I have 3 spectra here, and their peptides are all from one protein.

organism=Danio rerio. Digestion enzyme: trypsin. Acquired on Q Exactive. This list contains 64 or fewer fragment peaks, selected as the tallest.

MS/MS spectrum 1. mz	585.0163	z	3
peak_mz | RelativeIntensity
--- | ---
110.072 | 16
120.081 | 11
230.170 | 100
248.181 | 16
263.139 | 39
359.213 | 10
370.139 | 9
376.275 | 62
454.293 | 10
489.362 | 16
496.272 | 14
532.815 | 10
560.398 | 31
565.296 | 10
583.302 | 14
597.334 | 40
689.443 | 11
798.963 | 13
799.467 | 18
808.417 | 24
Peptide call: (tmt)-K(tmt)SNFEEALK(tmt)
Confidence in the match: 99%
Peak assignments: 120.081 Imm-F, 230.170 intact tag, 376.275 y1, 489.362 y2, 532.815 b5++, 560.398 y3, 597.334 b6++, 689.443 y4

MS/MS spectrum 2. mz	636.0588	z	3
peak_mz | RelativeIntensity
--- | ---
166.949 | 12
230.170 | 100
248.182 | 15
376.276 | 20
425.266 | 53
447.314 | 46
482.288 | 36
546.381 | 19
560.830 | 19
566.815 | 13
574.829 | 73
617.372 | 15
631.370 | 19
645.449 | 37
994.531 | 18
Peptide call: (tmt)-FK(tmt)DNANIVVAK(tmt)
Confidence in the match: 99%
Peak assignments: 230.170 intact tag, 376.276 y1, 425.266 b3++, 447.314 y2, 482.288 b4++, 546.381 y3, 574.829 b6++, 631.370 b7++, 645.449 y4

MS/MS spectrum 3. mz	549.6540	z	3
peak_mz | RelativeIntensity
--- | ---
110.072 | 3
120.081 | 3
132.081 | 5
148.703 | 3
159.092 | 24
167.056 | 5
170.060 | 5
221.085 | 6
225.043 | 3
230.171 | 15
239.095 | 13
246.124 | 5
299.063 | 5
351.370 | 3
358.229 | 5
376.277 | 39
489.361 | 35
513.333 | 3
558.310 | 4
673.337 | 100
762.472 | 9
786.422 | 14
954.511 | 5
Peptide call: (tmt)-QAEDIVSWLK(tmt)
Confidence in the match: 99%
Peak assignments: 159.092 Imm-W, 230.171 intact tag, 358.229 b1, 376.277 y1, 489.361 y2, 558.310 b3, 673.337 b4, 762.472 y4, 786.422 b5, 954.511 b7-H2O

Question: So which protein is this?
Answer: Protein disulfide-isomerase (p4hb, A0A0R4IPV5).

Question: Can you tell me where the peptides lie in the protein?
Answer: KSNFEEALK (29-37), QAEDIVSWLK (119-128), FKDNANIVVAK (412-422).

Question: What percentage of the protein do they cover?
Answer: 6%, that is 30 of 509 residues.